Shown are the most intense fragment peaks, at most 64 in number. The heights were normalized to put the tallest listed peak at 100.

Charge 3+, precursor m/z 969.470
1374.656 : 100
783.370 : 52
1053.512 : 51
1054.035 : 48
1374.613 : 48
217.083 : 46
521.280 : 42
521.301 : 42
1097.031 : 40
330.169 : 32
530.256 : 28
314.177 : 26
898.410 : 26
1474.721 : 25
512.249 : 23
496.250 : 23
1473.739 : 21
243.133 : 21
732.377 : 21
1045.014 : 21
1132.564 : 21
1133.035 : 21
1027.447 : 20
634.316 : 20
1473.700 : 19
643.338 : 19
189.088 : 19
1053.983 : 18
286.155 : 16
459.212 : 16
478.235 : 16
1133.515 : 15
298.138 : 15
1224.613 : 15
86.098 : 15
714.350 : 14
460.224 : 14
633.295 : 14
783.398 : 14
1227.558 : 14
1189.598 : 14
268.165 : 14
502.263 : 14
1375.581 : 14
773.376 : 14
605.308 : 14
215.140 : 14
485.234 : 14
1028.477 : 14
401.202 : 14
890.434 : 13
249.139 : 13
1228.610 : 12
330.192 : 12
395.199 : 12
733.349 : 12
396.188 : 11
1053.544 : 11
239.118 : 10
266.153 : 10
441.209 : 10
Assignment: SELEAIASPPAETHVFTVEDFDAFQR [99%]
Modifications: none | Molecular formula: C130H192N32O44 | Explained intensity: 41% | Cleavages seen: 14 of 25 | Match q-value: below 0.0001 | Protein's organism: Homo sapiens | Residues the ladder does not order: S1-E2, P9-H14, T17-V18, F21-D22, A23-R26
Fragment annotation:
1374.656 : 100 <none>
783.370 : 52 <y6>
1053.512 : 51 <y18^2>
1054.035 : 48 <none>
1374.613 : 48 <y11>
217.083 : 46 <b2>
521.280 : 42 <y4>
521.301 : 42 <none>
1097.031 : 40 <y19^2>
330.169 : 32 <b3>
530.256 : 28 <b5>
314.177 : 26 <none>
898.410 : 26 <y7>
1474.721 : 25 <none>
512.249 : 23 <none>
496.250 : 23 <none>
1473.739 : 21 <none>
243.133 : 21 <none>
732.377 : 21 <none>
1045.014 : 21 <none>
1132.564 : 21 <none>
1133.035 : 21 <none>
1027.447 : 20 <y8>
634.316 : 20 <none>
1473.700 : 19 <y12>
643.338 : 19 <b6>
189.088 : 19 <a2>
1053.983 : 18 <none>
286.155 : 16 <y2-NH3>
459.212 : 16 <b4>
478.235 : 16 <none>
1133.515 : 15 <none>
298.138 : 15 <none>
1224.613 : 15 <y22^2>
86.098 : 15 <imm. L/I>
714.350 : 14 <none>
460.224 : 14 <none>
633.295 : 14 <none>
783.398 : 14 <b8-H2O>
1227.558 : 14 <y10>
1189.598 : 14 <none>
268.165 : 14 <none>
502.263 : 14 <none>
1375.581 : 14 <none>
773.376 : 14 <none>
605.308 : 14 <none>
215.140 : 14 <none>
485.234 : 14 <none>
1028.477 : 14 <none>
401.202 : 14 <none>
890.434 : 13 <none>
249.139 : 13 <none>
1228.610 : 12 <none>
330.192 : 12 <none>
395.199 : 12 <none>
733.349 : 12 <none>
396.188 : 11 <none>
1053.544 : 11 <none>
239.118 : 10 <none>
266.153 : 10 <PPA internal>
441.209 : 10 <b4-H2O>

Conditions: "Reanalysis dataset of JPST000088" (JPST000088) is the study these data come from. Sampled organism(s): Homo sapiens. Human dermal fibroblast proteome digested, analysed without prefractionation on a two-meter-long monolithic silica C18 capillary column coupled to a TripleTOF 5600; searched with ProteinPilot, X!Tandem and Comet at 1% FDR. Proteolytic enzyme: trypsin. The instrument used was TripleTOF 5600.